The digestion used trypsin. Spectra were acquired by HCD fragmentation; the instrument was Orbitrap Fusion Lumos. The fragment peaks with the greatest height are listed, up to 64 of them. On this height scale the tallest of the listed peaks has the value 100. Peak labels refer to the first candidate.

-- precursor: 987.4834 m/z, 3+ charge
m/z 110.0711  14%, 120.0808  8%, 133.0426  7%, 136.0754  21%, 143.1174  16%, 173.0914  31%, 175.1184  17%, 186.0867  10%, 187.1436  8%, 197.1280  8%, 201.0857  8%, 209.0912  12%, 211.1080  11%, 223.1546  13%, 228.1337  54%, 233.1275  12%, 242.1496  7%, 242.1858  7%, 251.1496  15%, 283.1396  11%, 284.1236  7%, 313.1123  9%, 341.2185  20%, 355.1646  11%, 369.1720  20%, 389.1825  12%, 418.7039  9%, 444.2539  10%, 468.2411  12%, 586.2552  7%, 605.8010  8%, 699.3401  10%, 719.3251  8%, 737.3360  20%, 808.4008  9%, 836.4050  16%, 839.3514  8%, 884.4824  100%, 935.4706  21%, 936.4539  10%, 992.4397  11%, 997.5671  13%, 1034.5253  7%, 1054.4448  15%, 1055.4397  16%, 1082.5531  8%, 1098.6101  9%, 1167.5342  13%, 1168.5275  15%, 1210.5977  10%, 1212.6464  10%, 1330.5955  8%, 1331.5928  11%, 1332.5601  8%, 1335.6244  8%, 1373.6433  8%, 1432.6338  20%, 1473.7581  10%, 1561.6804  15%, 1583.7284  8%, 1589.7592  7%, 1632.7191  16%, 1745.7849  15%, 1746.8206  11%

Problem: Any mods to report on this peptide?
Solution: Affirmative: carbamidomethylation on C13.

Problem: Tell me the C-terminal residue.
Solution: R = arginine.

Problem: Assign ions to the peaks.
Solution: H immonium = 110.0711, F immonium = 120.0808, C(cam) immonium = 133.0426, Y immonium = 136.0754, y1 = 175.1184, a2 = 223.1546, int(QL) = 242.1496, b2 = 251.1496, b6++ = 369.1720, b7++ = 418.7039, b8++ = 468.2411, b10++ = 605.8010, b6-H2O = 719.3251, b6 = 737.3360, b7 = 836.4050, y7 = 884.4824, b8 = 935.4706, y8 = 997.5671, b9 = 1082.5531, y9 = 1098.6101, b10 = 1210.5977, y10 = 1212.6464, b11 = 1373.6433

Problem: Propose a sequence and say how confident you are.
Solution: HIFDSHVVFQYNC(cam)TNTIPEQLLER (0.99)

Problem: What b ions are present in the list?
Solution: b2, b6, b7, b8, b9, b10 and b11.